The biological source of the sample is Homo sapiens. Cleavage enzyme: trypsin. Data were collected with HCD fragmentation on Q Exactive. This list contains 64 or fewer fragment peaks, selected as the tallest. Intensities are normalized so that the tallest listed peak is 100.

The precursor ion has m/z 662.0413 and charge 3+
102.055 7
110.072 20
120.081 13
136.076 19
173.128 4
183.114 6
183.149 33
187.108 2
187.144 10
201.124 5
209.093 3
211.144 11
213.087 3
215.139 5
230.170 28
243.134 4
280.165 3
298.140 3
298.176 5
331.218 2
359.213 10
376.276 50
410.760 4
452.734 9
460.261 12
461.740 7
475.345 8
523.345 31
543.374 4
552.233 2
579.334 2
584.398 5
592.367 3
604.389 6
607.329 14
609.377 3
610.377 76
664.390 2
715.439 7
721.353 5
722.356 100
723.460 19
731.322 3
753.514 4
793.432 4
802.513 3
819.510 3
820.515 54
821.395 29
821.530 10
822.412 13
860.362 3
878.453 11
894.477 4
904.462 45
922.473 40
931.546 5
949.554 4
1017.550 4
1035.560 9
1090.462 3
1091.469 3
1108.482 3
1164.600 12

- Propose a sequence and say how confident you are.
  [+229.1629]-ETFDVTLEPLSFK[+229.1629]
Conf.: very strong
Close rivals: none close

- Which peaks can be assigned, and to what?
  y1 = 376.276; y2 = 523.345; y3 = 610.377; y4 = 723.460; y5 = 820.515; y5++ = 410.760; y6 = 949.554; b1 = 359.213; b2 = 460.261; b3 = 607.329; b4 = 722.356; b6 = 922.473; b7 = 1035.560; b8 = 1164.600; y3-H2O = 592.367; y6-H2O = 931.546; b6-H2O = 904.462; b7-H2O = 1017.550; a1 = 331.218; a3 = 579.334; a6 = 894.477; internal-VT-CO = 173.128; internal-VT-H2O = 183.114; internal-PL-CO = 183.149; internal-TL-CO = 187.144; internal-VT = 201.124; internal-PL = 211.144; internal-TL = 215.139; internal-LE = 243.134; internal-PLS-H2O = 280.165; internal-PLS = 298.176; Imm-E = 102.055; Imm-F = 120.081; tag ion = 230.170

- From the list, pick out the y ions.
  y1, y2, y3, y4, y5 and y6.

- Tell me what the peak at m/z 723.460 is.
  m/z 723.460 is due to y4, that is, the last 4 residues (LSFK), charge 1+.